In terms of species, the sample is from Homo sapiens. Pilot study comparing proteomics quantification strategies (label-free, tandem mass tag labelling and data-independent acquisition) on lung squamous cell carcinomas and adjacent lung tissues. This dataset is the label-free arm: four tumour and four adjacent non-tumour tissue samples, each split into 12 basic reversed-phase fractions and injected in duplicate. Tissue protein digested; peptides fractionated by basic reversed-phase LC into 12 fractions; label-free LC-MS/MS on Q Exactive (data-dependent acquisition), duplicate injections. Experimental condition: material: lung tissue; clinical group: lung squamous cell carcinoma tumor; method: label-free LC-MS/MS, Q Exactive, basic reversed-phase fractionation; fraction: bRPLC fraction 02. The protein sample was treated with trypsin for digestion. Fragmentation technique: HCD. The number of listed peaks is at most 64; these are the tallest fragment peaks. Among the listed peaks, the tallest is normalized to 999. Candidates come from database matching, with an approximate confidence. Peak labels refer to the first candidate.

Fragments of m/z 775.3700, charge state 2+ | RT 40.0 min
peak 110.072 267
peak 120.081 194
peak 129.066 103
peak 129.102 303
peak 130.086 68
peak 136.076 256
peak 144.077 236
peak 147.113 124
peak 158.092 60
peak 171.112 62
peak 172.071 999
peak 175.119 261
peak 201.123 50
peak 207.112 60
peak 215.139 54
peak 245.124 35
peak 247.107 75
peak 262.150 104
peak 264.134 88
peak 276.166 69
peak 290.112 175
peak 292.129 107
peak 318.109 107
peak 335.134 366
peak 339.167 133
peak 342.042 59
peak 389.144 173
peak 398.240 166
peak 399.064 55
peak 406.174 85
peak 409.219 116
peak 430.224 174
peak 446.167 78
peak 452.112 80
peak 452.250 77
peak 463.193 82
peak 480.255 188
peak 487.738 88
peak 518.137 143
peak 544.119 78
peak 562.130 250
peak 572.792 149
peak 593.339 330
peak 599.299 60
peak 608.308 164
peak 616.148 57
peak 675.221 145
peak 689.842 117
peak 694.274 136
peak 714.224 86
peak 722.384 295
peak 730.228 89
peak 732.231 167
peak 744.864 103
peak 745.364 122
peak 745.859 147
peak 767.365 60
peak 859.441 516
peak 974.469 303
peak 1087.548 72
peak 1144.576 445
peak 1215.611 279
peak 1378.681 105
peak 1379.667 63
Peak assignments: y1+ +R (175.12), y2+ +S (262.15), y3+ +F (409.22), y4+ +A (480.26), y5+ +L (593.34), y6+ +E (722.38), y7+ +H (859.44), y7++ (430.22), y8+ +D (974.47), y8++ (487.74), y9+ +L (1087.55), y10+ +G (1144.58), y10++ (572.79), y11+ +A (1215.61), y11++ (608.31), y12+ +Y (1378.68), y12++ (689.84), b1+ +(+43.01)-Q (172.07), b2+ +Y (335.13), b3+ +A (406.17), b4+ +G (463.19), y1-NH3+ (158.09), y2-NH3+ (245.12), y11-H2O++ (599.30), b2-NH3+ (318.11), b3-NH3+ (389.14), b4-NH3+ (446.17), a1+ (144.08), int AG (129.07), int GL (171.11), int YAG (292.13), imm H (110.07), imm F (120.08), imm Y (136.08)
Candidate: (+43.01)-QYAGLDHELAFSR (confident)
PTMs: carbamylation on the N-terminus
Formula: C68H100N20O22
Theoretical neutral mass: 1548.7321 Da
Precursor mass error: -4.3 ppm
Bond coverage: 12 of 12
Organism: Homo sapiens